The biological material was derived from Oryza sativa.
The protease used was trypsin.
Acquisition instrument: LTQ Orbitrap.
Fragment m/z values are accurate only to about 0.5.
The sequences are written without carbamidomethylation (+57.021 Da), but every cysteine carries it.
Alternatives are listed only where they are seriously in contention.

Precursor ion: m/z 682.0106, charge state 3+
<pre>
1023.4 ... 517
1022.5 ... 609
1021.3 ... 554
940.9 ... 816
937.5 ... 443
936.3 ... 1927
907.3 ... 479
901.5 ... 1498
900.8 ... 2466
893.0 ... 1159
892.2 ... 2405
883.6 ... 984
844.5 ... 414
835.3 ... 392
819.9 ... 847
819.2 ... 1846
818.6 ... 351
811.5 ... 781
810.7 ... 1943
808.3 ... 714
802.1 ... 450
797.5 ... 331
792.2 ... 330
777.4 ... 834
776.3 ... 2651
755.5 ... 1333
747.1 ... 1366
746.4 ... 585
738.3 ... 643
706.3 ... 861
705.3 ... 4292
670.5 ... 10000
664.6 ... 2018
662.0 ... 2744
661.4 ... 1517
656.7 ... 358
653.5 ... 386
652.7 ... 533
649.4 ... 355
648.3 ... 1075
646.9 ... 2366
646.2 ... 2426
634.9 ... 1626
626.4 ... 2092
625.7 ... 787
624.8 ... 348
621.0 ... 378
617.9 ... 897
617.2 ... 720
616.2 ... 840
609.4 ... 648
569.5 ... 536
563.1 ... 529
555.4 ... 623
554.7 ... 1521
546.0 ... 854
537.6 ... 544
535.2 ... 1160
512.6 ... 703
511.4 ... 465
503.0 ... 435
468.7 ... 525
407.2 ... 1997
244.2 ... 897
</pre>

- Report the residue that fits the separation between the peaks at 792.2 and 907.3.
  Between the peaks lies a gap of 115.1, matching aspartate (D), for which the residue mass is 115.0.

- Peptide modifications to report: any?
  No, none.

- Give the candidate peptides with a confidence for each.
  #1 VTHINLNDNSCAGLQYPK, 0.99

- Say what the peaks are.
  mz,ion
244.2,y2+
407.2,y3+
468.7,y8++
511.4,b9++
535.2,y4+
554.7,b10++
634.9,b11++
648.3,y5+
649.4,y5+ M+1
661.4,b12-H2O++ or b6-NH3+
670.5,b12++
705.3,y6+
706.3,y6+ M+1
755.5,b14++
776.3,y7+
777.4,y7+ M+1
792.2,b7+
797.5,y14++
819.2,b15++
900.8,b16++
907.3,b8+
936.3,y8+
937.5,y8+ M+1
1021.3,b9+

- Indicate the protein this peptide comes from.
  Carbamoyl phosphate synthase small chain, chloroplastic (CARA, Q6YV23), residues 394 to 411 (not unique: other genes encoding it, 3).

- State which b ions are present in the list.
  b7, b8, b9, b10, b11, b12, b14, b15 and b16.

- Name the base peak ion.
  Peak at m/z 670.5, assigned b12++: the first 12 residues (VTHINLNDNSCA), charge 2+.

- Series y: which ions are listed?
  y2, y3, y4, y5, y6, y7, y8 and y14.